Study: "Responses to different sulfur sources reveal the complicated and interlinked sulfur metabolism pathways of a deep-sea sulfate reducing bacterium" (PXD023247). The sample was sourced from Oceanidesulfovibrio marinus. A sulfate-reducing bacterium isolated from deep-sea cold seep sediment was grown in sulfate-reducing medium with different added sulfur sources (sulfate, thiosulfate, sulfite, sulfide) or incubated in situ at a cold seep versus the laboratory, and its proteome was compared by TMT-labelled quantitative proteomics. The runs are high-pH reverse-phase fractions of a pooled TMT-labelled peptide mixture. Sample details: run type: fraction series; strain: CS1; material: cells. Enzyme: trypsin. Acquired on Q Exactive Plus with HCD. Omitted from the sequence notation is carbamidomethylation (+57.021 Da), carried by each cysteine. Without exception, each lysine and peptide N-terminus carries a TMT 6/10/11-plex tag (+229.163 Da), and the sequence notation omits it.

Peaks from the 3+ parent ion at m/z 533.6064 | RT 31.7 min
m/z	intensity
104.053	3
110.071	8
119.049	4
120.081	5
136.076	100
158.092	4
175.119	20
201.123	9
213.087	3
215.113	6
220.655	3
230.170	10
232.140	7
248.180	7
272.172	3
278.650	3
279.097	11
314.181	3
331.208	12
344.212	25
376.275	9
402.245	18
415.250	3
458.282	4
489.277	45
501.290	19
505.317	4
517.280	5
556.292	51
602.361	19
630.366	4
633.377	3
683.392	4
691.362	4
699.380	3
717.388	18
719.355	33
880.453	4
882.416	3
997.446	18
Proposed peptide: NPDYYDLSAVGR 0.99
Molecular formula: C68[13C]4H108N17[15N]O23 | Monoisotopic mass: 1597.7939 Da | Precursor mass error: +2.2 ppm | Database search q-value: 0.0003 | Protein's organism: Oceanidesulfovibrio marinus | Neutral mass: 1597.797 Da | Order not shown by the fragments: P2-D3
Assignments: 136.076 imm Y | 158.092 y(1)-NH3+ | 175.119 y(1)+ | 201.123 int(LS) | 213.087 int(PD) | 215.113 y(2)-NH3+ | 230.170 cleaved tag | 232.140 y(2)+ | 279.097 int(DY) | 314.181 y(3)-NH3+ | 331.208 y(3)+ | 344.212 b(1)+ | 402.245 y(4)+ | 489.277 y(5)+ | 556.292 b(3)+ | 602.361 y(6)+ | 691.362 a(4)+ | 699.380 y(7)-H2O+ | 717.388 y(7)+ | 719.355 b(4)+ | 880.453 y(8)+ | 882.416 b(5)+ | 997.446 b(6)+